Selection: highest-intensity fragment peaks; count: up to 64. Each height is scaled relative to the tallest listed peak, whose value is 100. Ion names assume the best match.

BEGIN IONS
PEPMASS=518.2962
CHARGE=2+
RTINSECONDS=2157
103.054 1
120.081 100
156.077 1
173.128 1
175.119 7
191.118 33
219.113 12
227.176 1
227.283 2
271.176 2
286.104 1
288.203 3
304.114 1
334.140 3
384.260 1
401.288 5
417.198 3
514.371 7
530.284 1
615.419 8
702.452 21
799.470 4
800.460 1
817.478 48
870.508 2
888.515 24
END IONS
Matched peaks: 120.081 is immonium F, 175.119 is y1, 191.118 is a2, 219.113 is b2, 227.176 is int(LI), 271.176 is y2-NH3, 286.104 is int(DST-H2O), 288.203 is y2, 304.114 is int(DST), 334.140 is b3, 384.260 is y3-NH3, 401.288 is y3, 417.198 is int(DSTL), 514.371 is y4, 615.419 is y5, 702.452 is y6, 799.470 is y7-H2O, 817.478 is y7, 870.508 is y8-H2O, 888.515 is y8
Sequence: FADSTLIIR, 99%
Elemental formula: C47H78N12O14
Calculated mass: 1034.5760 Da
Mass error: +1.7 ppm
Backbone bonds with an ion: 8 of 8
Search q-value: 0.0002
Precursor neutral mass: 1034.578 Da
Cleavage: one end was not made by the enzyme
Order taken from the database: none

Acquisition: Digestion was done with trypsin. Dissociation method: HCD.